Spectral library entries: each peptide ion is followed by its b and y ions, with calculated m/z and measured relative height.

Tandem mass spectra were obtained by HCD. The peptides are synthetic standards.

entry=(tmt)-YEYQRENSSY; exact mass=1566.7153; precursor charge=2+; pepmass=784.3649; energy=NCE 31
peak_mz|Int.|Ion
182.081|0.25|y1
269.113|0.26|y2
356.145|0.06|y3
393.234|0.53|b1
470.188|0.03|y4
485.253|0.47|b5++
522.276|1.00|b2
549.775|0.41|b6++
599.231|0.02|y5
606.796|0.44|b7++
650.312|0.48|b8++
685.339|0.67|b3
693.828|0.98|b9++
755.332|0.22|y6
813.398|0.70|b4
883.390|0.21|y7
969.499|0.02|b5
1046.454|0.75|y8
1098.542|0.05|b6
1175.496|0.67|y9
1212.585|0.04|b7
1299.617|0.03|b8
1386.649|0.02|b9

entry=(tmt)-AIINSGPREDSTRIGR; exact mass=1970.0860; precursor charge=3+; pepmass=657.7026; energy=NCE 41
peak_mz|Int.|Ion
175.119|0.57|y1
232.140|0.21|y2
301.207|0.79|b1
301.690|0.02|y5++
345.224|0.22|y3
402.720|0.06|y7++
414.291|1.00|b2
519.817|0.14|b8++
527.375|0.59|b3
545.292|0.02|y9++
584.338|0.08|b9++
641.418|0.41|b4
641.851|0.63|b10++
665.845|0.03|y12++
685.367|0.08|b11++
689.405|0.13|y6
728.450|0.16|b5
735.891|0.14|b12++
785.472|0.23|b6
804.432|0.03|y7
813.942|0.06|b13++
898.994|0.25|b15++

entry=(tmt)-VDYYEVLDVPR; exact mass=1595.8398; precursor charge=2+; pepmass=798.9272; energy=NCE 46
peak_mz|Int.|Ion
175.119|0.72|y1
272.172|0.55|y2
329.239|0.23|b1
371.240|0.84|y3
444.266|1.00|b2
486.267|0.05|y4
599.351|0.02|y5
607.329|0.55|b3
698.420|0.10|y6
770.392|0.45|b4
827.462|0.03|y7
899.435|0.81|b5
990.525|0.04|y8
998.503|0.18|b6
1111.587|0.03|b7
1153.589|0.10|y9
1226.614|0.09|b8
1268.616|0.03|y10

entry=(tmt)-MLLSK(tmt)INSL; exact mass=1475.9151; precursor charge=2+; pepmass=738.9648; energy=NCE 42
peak_mz|Int.|Ion
219.134|0.03|y2
361.211|1.00|b1
474.295|0.80|b2
516.338|0.45|b5++
572.880|0.15|b6++
587.379|0.56|b3
629.901|0.27|b7++
673.418|0.13|b8++
674.411|0.31|b4
803.519|0.15|y5
890.551|0.30|y6
1003.635|0.19|y7
1116.719|0.14|y8

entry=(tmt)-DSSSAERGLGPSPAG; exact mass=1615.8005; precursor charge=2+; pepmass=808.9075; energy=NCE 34
peak_mz|Int.|Ion
147.076|0.01|y2
244.129|1.00|y3
331.161|0.07|y4
345.197|0.56|b1
428.214|0.11|y5
432.229|0.13|b2
481.741|0.10|b7++
485.235|0.13|y6
510.251|0.05|b8++
519.261|0.10|b3
566.793|0.07|b9++
595.304|0.14|b10++
598.320|0.03|y7
606.293|0.09|b4
643.831|0.08|b11++
655.341|0.07|y8
677.330|0.11|b5
687.347|0.23|b12++
735.873|0.04|b13++
771.391|0.15|b14++
806.373|0.17|b6
811.442|0.13|y9
940.485|0.03|y10
962.474|0.03|b7
1011.522|0.05|y11
1098.554|0.06|y12
1132.580|0.03|b9
1185.586|0.07|y13
1189.601|0.03|b10
1272.618|0.25|y14
1373.686|0.03|b12

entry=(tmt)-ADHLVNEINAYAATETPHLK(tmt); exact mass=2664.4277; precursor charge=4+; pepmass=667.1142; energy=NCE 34
peak_mz|Int.|Ion
277.150|0.28|b3++
313.713|0.12|y3++
333.692|0.47|b4++
362.239|0.20|y4++
376.276|0.20|y1
383.226|0.21|b5++
412.763|0.06|y5++
416.234|0.11|b2
440.248|0.37|b6++
477.285|0.02|y6++
489.360|0.16|y2
504.769|1.00|b7++
527.808|0.09|y7++
553.293|0.52|b3
561.311|0.14|b8++
563.327|0.14|y8++
598.845|0.23|y9++
618.333|0.20|b9++
626.419|0.11|y3
653.851|0.25|b10++
666.377|0.21|b4
680.377|0.21|y10++
715.896|0.11|y11++
723.471|0.48|y4
735.383|0.03|b11++
765.446|0.15|b5
770.901|0.03|b12++
772.917|0.17|y12++
824.519|0.11|y5
829.459|0.05|y13++
879.489|0.02|b6
893.980|0.02|y14++
951.002|0.03|y15++
953.562|0.06|y6
1008.531|0.05|b7
1054.609|0.09|y7
1121.615|0.02|b8
1125.646|0.07|y8
1196.684|0.07|y9
1359.747|0.02|y10

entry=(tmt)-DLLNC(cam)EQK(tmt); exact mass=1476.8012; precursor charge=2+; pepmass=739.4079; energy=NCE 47
peak_mz|Int.|Ion
345.197|1.00|b1
376.276|0.14|y1
458.281|0.27|b2
504.334|0.06|y2
571.365|0.10|b3
633.377|0.02|y3
685.408|0.06|b4
793.408|0.02|y4
845.439|0.02|b5
907.451|0.01|y5
974.481|0.01|b6

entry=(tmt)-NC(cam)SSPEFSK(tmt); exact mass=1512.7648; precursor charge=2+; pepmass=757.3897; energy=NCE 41
peak_mz|Int.|Ion
344.213|0.49|b1
376.276|0.45|y1
463.308|0.37|y2
504.244|0.40|b2
591.276|0.57|b3
610.376|0.42|y3
678.308|0.55|b4
739.419|0.06|y4
836.472|1.00|y5
904.403|0.43|b6
923.504|0.29|y6
1010.536|0.24|y7
1051.472|0.08|b7
1138.504|0.09|b8
1170.566|0.07|y8

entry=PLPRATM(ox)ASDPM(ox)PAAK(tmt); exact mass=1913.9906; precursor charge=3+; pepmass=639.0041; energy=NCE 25
peak_mz|Int.|Ion
211.144|0.05|b2
308.205|0.38|y4++
376.276|0.07|y1
381.723|0.03|y5++
427.731|0.01|b8++
430.249|0.86|y6++
447.313|0.14|y2
471.247|0.02|b9++
487.763|0.04|y7++
518.350|0.06|y3
528.761|0.17|b10++
566.797|0.01|y9++
577.287|0.11|b11++
615.403|1.00|y4
650.805|0.41|b12++
699.331|0.02|b13++
726.357|0.01|y12++
734.850|0.05|b14++
762.438|0.03|y5
770.368|0.02|b15++
783.418|0.02|b7
852.934|0.10|y14++
854.455|0.03|b8
859.491|0.08|y6
941.487|0.06|b9
974.518|0.01|y7
1056.514|0.80|b10
1300.602|0.15|b12

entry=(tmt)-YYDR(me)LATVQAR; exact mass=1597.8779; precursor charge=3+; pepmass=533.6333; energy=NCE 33
peak_mz|Int.|Ion
175.119|0.36|y1
246.156|0.03|y2
287.669|0.02|y5++
374.215|0.08|y3
379.730|0.01|y7++
393.234|0.07|b1
421.224|0.24|b4++
464.788|1.00|y8++
473.283|0.10|y4
477.766|0.03|b5++
556.297|0.08|b2
563.808|0.18|b7++
574.331|0.24|y5
603.833|0.06|y10++
613.343|0.21|b8++
645.368|0.23|y6
671.324|0.32|b3
677.372|0.34|b9++
712.890|0.22|b10++
758.452|0.14|y7

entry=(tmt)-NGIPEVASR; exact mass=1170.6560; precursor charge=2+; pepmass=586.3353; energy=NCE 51
peak_mz|Int.|Ion
175.119|0.56|y1
262.151|0.10|y2
333.188|0.07|y3
344.213|0.40|b1
401.235|1.00|b2
432.257|0.22|y4
514.319|0.73|b3
561.299|0.03|y5
611.371|0.02|b4
658.352|0.16|y6
740.414|0.22|b5
828.457|0.03|y8

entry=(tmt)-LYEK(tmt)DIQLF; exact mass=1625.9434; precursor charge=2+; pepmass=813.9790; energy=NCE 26
peak_mz|Int.|Ion
166.086|0.01|y1
279.170|0.01|y2
343.254|0.09|b1
407.229|0.02|y3
496.813|0.04|b4++
506.318|0.04|b2
520.313|0.01|y4
554.326|0.56|b5++
610.868|0.20|b6++
635.360|0.05|b3
674.897|0.78|b7++
731.440|1.00|b8++
992.618|0.08|b4
1107.645|0.06|b5
1121.640|0.03|y7
1220.729|0.05|b6
1284.704|0.11|y8
1348.788|0.02|b7

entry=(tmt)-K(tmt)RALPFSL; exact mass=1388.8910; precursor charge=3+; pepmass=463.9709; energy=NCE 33
peak_mz|Int.|Ion
132.102|0.59|y1
219.134|0.71|y2
294.218|0.01|b1++
366.202|0.01|y3
372.268|0.06|b2++
407.787|0.10|b3++
463.255|0.07|y4
512.855|0.20|b5++
576.339|0.02|y5
586.389|1.00|b6++
629.905|0.59|b7++

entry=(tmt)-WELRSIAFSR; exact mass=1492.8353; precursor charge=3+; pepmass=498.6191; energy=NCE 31
peak_mz|Int.|Ion
175.119|0.49|y1
262.151|0.09|y2
407.742|0.20|b4++
409.219|0.18|y3
416.250|0.22|b1
418.741|0.04|y7++
451.258|0.10|b5++
475.283|1.00|y8++
480.257|0.51|y4
507.800|0.14|b6++